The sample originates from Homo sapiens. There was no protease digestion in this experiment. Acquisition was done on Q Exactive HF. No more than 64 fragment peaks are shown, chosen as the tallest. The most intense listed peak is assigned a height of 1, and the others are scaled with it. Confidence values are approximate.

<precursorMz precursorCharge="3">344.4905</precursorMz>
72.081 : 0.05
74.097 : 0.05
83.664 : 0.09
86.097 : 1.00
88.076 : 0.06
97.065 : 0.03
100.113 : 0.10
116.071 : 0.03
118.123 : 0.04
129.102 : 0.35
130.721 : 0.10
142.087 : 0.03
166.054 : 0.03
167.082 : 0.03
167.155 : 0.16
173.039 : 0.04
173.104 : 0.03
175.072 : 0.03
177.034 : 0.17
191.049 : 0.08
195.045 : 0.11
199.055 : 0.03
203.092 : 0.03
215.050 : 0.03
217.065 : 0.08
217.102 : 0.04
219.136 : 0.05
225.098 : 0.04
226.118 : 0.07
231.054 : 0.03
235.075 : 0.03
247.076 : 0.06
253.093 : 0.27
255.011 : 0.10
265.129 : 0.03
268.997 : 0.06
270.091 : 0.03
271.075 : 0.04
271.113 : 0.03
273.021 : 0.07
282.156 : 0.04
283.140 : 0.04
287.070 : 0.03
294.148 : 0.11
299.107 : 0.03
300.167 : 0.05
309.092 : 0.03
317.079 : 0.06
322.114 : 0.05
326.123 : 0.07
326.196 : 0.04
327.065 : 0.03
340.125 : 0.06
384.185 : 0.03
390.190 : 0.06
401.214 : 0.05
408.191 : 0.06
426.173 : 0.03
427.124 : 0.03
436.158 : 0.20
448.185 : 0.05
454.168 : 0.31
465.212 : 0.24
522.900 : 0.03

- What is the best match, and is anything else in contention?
  DHSNIGNKM(ox)
Posterior probability: 0.99
Alternatives: none

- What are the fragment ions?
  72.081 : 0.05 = unknown
74.097 : 0.05 = unknown
83.664 : 0.09 = unknown
86.097 : 1.00 = imm(L/I)
88.076 : 0.06 = unknown
97.065 : 0.03 = unknown
100.113 : 0.10 = unknown
116.071 : 0.03 = unknown
118.123 : 0.04 = unknown
129.102 : 0.35 = unknown
130.721 : 0.10 = unknown
142.087 : 0.03 = unknown
166.054 : 0.03 = y1
167.082 : 0.03 = unknown
167.155 : 0.16 = unknown
173.039 : 0.04 = unknown
173.104 : 0.03 = unknown
175.072 : 0.03 = unknown
177.034 : 0.17 = unknown
191.049 : 0.08 = unknown
195.045 : 0.11 = unknown
199.055 : 0.03 = unknown
203.092 : 0.03 = unknown
215.050 : 0.03 = unknown
217.065 : 0.08 = unknown
217.102 : 0.04 = unknown
219.136 : 0.05 = unknown
225.098 : 0.04 = a2
226.118 : 0.07 = unknown
231.054 : 0.03 = unknown
235.075 : 0.03 = unknown
247.076 : 0.06 = unknown
253.093 : 0.27 = b2
255.011 : 0.10 = unknown
265.129 : 0.03 = unknown
268.997 : 0.06 = unknown
270.091 : 0.03 = unknown
271.075 : 0.04 = unknown
271.113 : 0.03 = unknown
273.021 : 0.07 = unknown
282.156 : 0.04 = unknown
283.140 : 0.04 = unknown
287.070 : 0.03 = unknown
294.148 : 0.11 = y2
299.107 : 0.03 = unknown
300.167 : 0.05 = int. GNK
309.092 : 0.03 = unknown
317.079 : 0.06 = unknown
322.114 : 0.05 = b3-H2O
326.123 : 0.07 = unknown
326.196 : 0.04 = unknown
327.065 : 0.03 = unknown
340.125 : 0.06 = b3
384.185 : 0.03 = unknown
390.190 : 0.06 = y7++
401.214 : 0.05 = y4-CH4SO
408.191 : 0.06 = y3
426.173 : 0.03 = a4
427.124 : 0.03 = unknown
436.158 : 0.20 = b4-H2O
448.185 : 0.05 = y4-NH3
454.168 : 0.31 = b4
465.212 : 0.24 = y4
522.900 : 0.03 = unknown

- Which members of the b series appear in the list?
  b2, b3 and b4.

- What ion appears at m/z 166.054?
  For m/z 166.054, the assignment is y1: the last residue (M), charge 1+.

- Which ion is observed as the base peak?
  The peak at m/z 86.097 comes from imm(L/I), that is, the immonium ion of leucine or isoleucine.